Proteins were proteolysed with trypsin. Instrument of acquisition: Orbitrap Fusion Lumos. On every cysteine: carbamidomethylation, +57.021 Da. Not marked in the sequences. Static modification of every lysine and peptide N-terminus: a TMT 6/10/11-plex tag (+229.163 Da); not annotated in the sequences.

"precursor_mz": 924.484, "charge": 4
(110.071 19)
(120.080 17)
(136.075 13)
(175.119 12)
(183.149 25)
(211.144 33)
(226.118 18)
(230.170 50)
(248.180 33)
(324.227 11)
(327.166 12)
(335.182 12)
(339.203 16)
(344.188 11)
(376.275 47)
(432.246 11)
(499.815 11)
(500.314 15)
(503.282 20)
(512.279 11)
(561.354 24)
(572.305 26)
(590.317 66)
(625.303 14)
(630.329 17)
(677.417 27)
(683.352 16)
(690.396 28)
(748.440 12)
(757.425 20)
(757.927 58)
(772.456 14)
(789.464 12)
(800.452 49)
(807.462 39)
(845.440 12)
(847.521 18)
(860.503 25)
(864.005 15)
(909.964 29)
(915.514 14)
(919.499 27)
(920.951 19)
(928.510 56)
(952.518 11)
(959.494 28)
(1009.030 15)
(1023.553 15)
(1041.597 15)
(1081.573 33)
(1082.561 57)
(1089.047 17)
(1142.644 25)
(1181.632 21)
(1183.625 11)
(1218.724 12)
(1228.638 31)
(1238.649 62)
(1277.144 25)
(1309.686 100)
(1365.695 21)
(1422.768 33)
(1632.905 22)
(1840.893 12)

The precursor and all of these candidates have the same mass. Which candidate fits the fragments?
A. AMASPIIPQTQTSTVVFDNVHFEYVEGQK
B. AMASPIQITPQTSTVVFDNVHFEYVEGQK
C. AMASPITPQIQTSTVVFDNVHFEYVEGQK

AMASPIQITPQTSTVVFDNVHFEYVEGQK, choice B. Matches (b and y ions) = 15 for A, 19 for B and 15 for C.

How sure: near certain, 99%
Peak labels: 110.071 immonium H, 120.080 immonium F, 136.075 immonium Y, 230.170 cleaved tag, 327.166 TPQ internal, 339.203 PIQ internal, 376.275 y1, 432.246 b2, 503.282 b3, 561.354 y3, 572.305 b4-H2O, 590.317 b4, 683.352 y9++, 690.396 y4, 772.456 a6, 789.464 y5, 800.452 b6, 920.951 y13++, 928.510 b7, 952.518 y6, 1041.597 b8, 1081.573 y7, 1142.644 b9, 1228.638 y8, 1277.144 y20++, 1365.695 y9, 1840.893 y13